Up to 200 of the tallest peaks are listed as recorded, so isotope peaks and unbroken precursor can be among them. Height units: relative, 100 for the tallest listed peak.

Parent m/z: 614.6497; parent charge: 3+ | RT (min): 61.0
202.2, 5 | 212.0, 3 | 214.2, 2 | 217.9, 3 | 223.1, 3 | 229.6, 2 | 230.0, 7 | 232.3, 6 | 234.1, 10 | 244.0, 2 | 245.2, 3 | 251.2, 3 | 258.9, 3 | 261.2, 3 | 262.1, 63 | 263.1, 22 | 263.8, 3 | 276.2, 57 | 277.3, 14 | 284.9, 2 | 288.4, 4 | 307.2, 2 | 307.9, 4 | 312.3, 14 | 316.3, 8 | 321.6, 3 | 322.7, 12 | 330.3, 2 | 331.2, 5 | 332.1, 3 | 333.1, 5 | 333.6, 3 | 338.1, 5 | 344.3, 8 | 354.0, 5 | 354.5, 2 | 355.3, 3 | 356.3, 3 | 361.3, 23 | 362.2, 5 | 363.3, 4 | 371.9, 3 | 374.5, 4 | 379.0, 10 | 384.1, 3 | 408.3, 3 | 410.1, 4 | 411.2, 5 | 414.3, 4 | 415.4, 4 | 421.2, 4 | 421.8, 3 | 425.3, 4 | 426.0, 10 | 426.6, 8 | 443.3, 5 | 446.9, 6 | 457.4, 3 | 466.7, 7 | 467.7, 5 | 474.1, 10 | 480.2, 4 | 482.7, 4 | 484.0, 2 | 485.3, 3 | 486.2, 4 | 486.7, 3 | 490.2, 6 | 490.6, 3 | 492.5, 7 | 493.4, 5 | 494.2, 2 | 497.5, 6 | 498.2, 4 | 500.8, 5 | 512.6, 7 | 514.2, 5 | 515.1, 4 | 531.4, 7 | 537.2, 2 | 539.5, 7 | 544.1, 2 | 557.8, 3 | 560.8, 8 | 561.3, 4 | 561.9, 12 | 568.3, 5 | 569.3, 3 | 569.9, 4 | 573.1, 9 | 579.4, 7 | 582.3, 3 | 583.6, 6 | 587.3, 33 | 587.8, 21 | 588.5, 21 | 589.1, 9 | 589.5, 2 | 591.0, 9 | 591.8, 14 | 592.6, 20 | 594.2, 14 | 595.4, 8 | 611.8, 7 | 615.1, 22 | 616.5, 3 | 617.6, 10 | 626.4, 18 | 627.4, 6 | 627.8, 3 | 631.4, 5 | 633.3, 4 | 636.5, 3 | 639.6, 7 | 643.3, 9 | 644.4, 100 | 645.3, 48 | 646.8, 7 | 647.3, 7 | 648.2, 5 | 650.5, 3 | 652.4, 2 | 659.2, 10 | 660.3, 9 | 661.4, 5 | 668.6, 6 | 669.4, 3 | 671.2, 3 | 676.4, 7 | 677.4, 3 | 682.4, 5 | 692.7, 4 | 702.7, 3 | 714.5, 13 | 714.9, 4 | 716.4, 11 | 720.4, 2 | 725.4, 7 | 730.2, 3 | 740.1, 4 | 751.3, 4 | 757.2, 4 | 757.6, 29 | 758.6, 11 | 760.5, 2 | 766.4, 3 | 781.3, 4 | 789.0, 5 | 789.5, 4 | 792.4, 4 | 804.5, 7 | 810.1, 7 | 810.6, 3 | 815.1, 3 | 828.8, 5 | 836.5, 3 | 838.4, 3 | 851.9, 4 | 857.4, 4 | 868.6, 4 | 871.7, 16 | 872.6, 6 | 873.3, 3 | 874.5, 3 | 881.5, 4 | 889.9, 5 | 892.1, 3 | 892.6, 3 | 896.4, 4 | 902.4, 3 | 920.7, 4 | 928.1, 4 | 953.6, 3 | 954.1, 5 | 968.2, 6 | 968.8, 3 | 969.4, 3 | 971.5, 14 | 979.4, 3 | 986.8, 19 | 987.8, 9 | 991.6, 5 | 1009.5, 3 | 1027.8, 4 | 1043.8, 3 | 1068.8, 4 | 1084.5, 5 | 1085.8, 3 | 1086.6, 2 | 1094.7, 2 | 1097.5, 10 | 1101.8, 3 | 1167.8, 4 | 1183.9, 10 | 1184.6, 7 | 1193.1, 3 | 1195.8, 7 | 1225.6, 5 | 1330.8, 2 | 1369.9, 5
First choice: FNVLGEPVDNLGPVDTR
How sure: 99%
Alternative assignments: -
Calculated mass: 1840.9319 Da
Precursor mass error: -2.5 ppm
Intensity explained: 34%
From protein: ATP synthase subunit beta, chloroplastic (atpB, P19366)
Position in protein: 111-127
Organism: Arabidopsis thaliana
Measured neutral mass: 1840.927 Da
Specificity: one end was not made by the enzyme
Assignments: y(2) (276.2), y(5) (587.3), y(6) (644.4), y(6)²⁺ (322.7), y(8) (871.7), y(9) (986.8), b(2) (262.1), b(3) (361.3), b(5) (531.4), b(9) (971.5), y(6)-H2O (626.4), b(3)-NH3 (344.3), b(11)-H2O²⁺ (591.0), a(2) (234.1), y(7) or b(7) (757.6), b(3) 13C (362.2), y(6) 13C (645.3), y(8) 13C (872.6), y(9) 13C (987.8)

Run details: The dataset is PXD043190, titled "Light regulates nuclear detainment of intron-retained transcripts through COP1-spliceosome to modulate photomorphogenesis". organism=Arabidopsis thaliana. The sample: genotype: DCS4 overexpression (Flag tag); treatment: immunoprecipitation bait DCS4 (Flag tag). The enzyme used for digestion was trypsin. Acquired on Orbitrap Fusion with HCD. Fragment m/z values are accurate only to about 0.5.